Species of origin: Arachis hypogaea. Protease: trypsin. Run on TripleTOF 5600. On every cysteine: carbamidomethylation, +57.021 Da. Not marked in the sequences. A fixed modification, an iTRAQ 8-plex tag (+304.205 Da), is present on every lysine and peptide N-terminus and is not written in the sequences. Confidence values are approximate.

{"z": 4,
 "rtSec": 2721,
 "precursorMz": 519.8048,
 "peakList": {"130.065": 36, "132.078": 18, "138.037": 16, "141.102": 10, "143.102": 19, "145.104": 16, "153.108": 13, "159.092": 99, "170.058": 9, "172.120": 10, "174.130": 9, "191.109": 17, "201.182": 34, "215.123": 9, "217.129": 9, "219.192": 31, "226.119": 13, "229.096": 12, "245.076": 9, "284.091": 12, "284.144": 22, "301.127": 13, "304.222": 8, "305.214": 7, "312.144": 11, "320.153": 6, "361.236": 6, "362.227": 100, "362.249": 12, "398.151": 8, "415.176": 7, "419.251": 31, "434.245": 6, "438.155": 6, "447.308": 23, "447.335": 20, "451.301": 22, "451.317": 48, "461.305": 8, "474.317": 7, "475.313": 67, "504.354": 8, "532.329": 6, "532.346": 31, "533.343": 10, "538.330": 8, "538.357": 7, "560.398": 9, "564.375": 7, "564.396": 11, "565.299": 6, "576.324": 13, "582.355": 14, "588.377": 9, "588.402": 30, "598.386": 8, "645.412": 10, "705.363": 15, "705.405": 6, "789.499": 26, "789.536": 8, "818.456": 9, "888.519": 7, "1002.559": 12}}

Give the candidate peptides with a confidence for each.
GIIWNNWVPQLK (confident, 99%)

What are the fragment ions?
- 159.092: imm(W)
- 362.227: b1
- 451.317: y1
- 475.313: b2
- 560.398: a3
- 564.396: y2
- 588.402: b3
- 789.499: y4
- 888.519: b5
- 1002.559: b6

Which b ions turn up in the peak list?
b1, b2, b3, b5 and b6.

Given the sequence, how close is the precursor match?
The calculated m/z equals 519.8108; accordingly, the error equals -11.6 ppm.

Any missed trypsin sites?
Zero missed sites.